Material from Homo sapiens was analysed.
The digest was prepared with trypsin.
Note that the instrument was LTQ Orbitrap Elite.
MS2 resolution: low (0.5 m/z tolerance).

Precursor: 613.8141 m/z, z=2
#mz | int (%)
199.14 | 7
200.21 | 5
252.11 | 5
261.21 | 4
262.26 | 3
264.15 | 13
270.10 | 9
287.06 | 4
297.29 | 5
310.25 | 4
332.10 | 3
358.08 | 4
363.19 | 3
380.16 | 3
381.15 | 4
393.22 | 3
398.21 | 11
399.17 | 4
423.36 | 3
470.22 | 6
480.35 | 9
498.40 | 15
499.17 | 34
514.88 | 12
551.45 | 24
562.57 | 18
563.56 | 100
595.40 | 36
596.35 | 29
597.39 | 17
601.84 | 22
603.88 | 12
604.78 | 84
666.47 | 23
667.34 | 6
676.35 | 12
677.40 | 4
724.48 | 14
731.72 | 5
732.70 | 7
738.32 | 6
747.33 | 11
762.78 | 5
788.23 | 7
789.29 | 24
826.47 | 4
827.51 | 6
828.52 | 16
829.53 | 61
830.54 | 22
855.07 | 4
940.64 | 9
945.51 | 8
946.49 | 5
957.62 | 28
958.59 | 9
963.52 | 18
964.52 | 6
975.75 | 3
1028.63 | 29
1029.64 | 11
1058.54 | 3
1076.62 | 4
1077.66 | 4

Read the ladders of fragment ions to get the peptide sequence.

Precursor m/z 613.8141, charge 2+, neutral mass 1225.614 Da.

Series: y; read from: C-terminus; start: water plus a proton (19.018):
y(n) 393.22: +374.20 = a gap, not read here
y(n) 480.35: +87.13 = S
y(n) 551.45: +71.10 = A
y(n) 666.47: +115.02 = D
y(n) 829.53: +163.06 = Y
y(n) 957.62: +128.09 = K/Q
y(n) 1028.63: +71.01 = A
Taking the last y ion from MH+ leaves 197.99 = a mass that would fit P + T, or V + V

From the N-terminus, the b series, with one proton (1.007) as its origin:
b2 199.14: +198.13 = a mass that would fit P + T, or V + V
b3 270.10: +70.96 = A
b4 398.21: +128.11 = K/Q
b6 676.35: +278.14 = a mass that would fit D + Y, or F + M, or M + M(+15.99)
b7 747.33: +70.98 = A
b9 963.52: +216.19 = a mass that would fit D + T, or E + S
b10 1076.62: +113.10 = L/I
From the last b ion up to MH+ less water: 131.99 = a gap, not read here

Joining the ladders at b 963.52 and y 393.22: 129.11 = E

Result: <198.13>A(K/Q)YDASEL<131.99>, incomplete where a mass is shown. L is written for L/I.

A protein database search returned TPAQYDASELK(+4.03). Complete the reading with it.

The gap of 198.13 is TP, calculated 198.100.
The gap of 131.99 is K(+4.03), calculated 132.120.
Its calculated mass is 1225.613 Da, and the precursor gives 1225.614.

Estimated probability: 0.99
Marked peaks: b2 (199.14), b3 (270.10), y3 (393.22), b4 (398.21), b4 isotope (399.17), y4 (480.35), y9++ (514.88), y5 (551.45), y10++ (563.56), p-H2O++ (604.78), y6 (666.47), y6 isotope (667.34), b6 (676.35), b6 isotope (677.40), b7 (747.33), y7 (829.53), y7 isotope (830.54), y8-NH3 (940.64), b9-H2O (945.51), y8 (957.62), y8 isotope (958.59), b9 (963.52), b9 isotope (964.52), y9 (1028.63), y9 isotope (1029.64), b10-H2O (1058.54), b10 (1076.62)